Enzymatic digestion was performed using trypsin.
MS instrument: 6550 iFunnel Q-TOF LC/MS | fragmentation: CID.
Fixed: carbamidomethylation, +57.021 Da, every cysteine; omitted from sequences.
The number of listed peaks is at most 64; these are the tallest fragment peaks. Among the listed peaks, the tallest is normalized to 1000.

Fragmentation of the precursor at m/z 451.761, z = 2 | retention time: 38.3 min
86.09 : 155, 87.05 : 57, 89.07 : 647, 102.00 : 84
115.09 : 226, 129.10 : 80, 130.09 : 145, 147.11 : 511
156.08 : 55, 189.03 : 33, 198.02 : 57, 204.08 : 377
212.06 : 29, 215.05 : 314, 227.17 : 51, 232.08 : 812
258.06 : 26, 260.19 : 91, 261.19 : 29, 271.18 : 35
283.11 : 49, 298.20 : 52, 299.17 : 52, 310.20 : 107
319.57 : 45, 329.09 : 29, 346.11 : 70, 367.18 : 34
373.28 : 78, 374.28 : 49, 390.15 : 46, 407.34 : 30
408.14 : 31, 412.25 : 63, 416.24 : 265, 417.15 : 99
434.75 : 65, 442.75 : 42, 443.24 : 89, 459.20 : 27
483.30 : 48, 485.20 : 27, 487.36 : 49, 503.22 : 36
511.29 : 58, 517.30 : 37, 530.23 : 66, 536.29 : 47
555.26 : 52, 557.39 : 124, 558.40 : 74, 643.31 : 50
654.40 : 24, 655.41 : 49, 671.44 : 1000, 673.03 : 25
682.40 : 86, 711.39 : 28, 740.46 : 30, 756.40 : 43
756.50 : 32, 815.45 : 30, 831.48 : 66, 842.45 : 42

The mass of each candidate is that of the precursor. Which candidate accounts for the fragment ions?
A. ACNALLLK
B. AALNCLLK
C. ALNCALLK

Selected: A, ACNALLLK. Matching the b and y ions to the spectrum gives 12 for A, 8 for B and 10 for C.

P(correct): 0.99
Assignments: 86.09 = immonium L/I, 87.05 = immonium N, 129.10 = y1-H2O, 130.09 = y1-NH3, 147.11 = y1, 204.08 = a2, 232.08 = b2, 260.19 = y2, 329.09 = b3-NH3, 346.11 = b3, 373.28 = y3, 416.24 = y7^2+, 417.15 = b4, 442.75 = p-H2O^2+, 443.24 = p-NH3^2+, 459.20 = int(CNAL), 530.23 = b5, 643.31 = b6, 671.44 = y6, 756.40 = b7, 831.48 = y7